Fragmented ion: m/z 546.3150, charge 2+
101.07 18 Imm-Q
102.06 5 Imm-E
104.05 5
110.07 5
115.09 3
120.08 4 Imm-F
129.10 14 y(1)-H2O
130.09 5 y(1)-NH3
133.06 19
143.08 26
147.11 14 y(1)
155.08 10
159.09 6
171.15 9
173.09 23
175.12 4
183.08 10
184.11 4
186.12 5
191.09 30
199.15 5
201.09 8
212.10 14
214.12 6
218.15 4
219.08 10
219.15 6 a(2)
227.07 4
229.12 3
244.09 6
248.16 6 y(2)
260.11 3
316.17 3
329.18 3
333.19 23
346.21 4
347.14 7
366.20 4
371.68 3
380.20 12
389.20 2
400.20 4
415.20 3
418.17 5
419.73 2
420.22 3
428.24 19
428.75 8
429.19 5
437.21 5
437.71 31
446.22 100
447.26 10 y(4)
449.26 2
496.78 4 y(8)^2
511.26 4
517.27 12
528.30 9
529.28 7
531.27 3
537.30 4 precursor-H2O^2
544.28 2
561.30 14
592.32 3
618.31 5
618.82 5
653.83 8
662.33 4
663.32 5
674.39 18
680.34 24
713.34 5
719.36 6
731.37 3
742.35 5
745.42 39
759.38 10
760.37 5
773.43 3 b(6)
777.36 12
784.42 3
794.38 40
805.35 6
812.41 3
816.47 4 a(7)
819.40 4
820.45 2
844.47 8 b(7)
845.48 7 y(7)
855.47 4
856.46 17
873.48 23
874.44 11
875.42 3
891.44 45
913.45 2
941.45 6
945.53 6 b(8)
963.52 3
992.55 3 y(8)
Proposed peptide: VFLREQATK
Conf.: fairly high, 90%
Alternative assignments: none in contention
Bond coverage: 6 of 8
Organism: Nitratidesulfovibrio vulgaris
Observed mass: 1090.615 Da
Looks chimeric with: SMQALNTQAK, charge 2, m/z 546.28; its peaks: y(2) 218.15, b(2) 219.08, y(3) 346.21, b(3) 347.14, y(5) 561.30, y(6) 674.39, y(7) 745.42, y(8) 873.48

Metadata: The study's record names Nitratidesulfovibrio vulgaris str. Hildenborough and Methanococcus maripaludis S2. The sample: material: whole cells; medium: CCMA medium, anaerobic, 37 °C; time: stationary phase. The digest was prepared with trypsin. Setup: Orbitrap Exploris 480, HCD.